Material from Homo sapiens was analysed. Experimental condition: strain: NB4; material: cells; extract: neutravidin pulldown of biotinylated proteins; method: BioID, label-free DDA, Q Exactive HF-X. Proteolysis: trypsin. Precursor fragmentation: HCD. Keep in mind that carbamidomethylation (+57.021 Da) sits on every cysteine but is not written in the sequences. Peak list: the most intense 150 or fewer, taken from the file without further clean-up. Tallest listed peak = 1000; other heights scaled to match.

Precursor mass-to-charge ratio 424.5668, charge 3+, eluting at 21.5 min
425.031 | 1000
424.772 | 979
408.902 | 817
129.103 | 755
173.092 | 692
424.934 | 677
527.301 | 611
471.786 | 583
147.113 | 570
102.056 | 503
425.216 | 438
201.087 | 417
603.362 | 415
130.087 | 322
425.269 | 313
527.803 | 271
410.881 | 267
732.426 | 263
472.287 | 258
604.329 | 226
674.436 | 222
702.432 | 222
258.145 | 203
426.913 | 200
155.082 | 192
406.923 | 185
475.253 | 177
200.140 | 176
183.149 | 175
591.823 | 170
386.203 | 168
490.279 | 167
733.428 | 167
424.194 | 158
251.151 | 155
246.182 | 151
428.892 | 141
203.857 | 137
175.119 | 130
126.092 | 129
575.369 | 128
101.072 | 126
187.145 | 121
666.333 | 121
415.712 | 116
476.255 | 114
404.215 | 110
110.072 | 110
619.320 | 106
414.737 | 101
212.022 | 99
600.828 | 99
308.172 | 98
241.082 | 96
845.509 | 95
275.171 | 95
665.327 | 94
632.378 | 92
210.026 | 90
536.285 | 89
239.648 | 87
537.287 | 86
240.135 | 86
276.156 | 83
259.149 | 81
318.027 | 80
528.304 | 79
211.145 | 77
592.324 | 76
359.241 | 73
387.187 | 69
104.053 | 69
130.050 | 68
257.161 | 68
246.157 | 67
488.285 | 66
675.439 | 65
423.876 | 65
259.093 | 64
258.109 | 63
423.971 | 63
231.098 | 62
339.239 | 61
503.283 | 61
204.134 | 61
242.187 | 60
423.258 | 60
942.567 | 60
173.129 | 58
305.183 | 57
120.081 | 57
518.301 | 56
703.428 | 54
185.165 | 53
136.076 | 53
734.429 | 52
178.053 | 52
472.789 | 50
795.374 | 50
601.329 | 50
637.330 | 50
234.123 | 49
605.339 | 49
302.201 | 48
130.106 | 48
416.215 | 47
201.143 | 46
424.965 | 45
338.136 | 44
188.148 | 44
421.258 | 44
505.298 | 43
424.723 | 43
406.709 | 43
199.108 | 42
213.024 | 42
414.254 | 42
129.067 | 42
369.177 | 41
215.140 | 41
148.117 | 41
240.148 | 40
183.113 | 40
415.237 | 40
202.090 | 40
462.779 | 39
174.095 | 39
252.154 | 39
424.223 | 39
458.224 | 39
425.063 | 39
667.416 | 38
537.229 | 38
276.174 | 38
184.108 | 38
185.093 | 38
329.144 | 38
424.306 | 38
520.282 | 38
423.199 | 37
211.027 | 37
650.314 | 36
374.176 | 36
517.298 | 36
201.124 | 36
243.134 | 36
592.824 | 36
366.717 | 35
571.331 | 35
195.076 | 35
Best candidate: AEEPLKTVQEK
Probability correct: 99%
PTMs: none | Formula: C55H94N14O20 | Error: +1.3 ppm | Matched intensity: 38% | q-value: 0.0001 | Protein: Transcriptional-regulating factor 1 (TRERF1, Q96PN7) | Precursor neutral mass: 1270.679 Da | Residues the ladder does not order: none
Fragment matches: 147.113 y1, 276.156 y2, 404.215 y3, 503.283 y4, 604.329 y5, 732.426 y6, 366.717 y6^2, 845.509 y7, 942.567 y8, 471.786 y8^2, 600.828 y10^2, 201.087 b2, 129.103 y1-18, 130.087 y1-17, 258.145 y2-18, 386.203 y3-18, 387.187 y3-17, 414.254 y7-18^2, 462.779 y8-18^2, 527.301 y9-18^2, 591.823 y10-18^2, 173.092 a2, 339.239 PLK internal, 458.224 TVQE internal, 667.416 PLKTVQ internal, 101.072 immonium Q, 102.056 immonium E, 130.106 y1-18 iso1, 148.117 y1 iso1, 174.095 a2 iso1, 202.090 b2 iso1, 259.149 y2-18 iso1, 472.287 y8^2 iso1, 472.789 y8^2 iso2, 527.803 y9-18^2 iso1, 528.304 y9-18^2 iso2, 592.324 y10-18^2 iso1, 592.824 y10-18^2 iso2, 601.329 y10^2 iso1, 733.428 y6 iso1, 734.429 y6 iso2